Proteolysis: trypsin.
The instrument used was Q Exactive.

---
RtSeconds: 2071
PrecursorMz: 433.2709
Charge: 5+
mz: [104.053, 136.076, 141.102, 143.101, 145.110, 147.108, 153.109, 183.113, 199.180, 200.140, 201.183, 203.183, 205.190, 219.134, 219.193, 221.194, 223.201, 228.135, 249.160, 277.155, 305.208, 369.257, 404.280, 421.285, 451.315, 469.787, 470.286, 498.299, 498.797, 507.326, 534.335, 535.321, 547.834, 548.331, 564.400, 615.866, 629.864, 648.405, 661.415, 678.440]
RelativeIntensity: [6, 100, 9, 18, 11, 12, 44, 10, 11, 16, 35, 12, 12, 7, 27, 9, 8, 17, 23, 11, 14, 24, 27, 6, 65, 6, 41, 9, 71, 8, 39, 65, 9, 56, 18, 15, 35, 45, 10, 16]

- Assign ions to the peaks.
    451.315 y1
  564.400 y2
  678.440 y3
  534.335 y6^2+
  369.257 b1^2+
  470.286 b3^2+
  498.797 b4^2+
  548.331 b5^2+
  629.864 b6^2+
  661.415 y3-NH3
  200.140 internal IN-CO
  228.135 internal IN
  249.160 internal YI-CO
  277.155 internal YI
  136.076 Y immonium
  305.208 cleaved tag

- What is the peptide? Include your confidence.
  [+304.2054]-K[+304.2054]SDGVYIINLK[+304.2054]
Certainty: near certain, 99%
Alternative assignments: n/a

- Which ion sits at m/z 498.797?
  The ion at m/z 498.797 is b4^2+, corresponding to the first 4 residues (KSDG), charge 2+.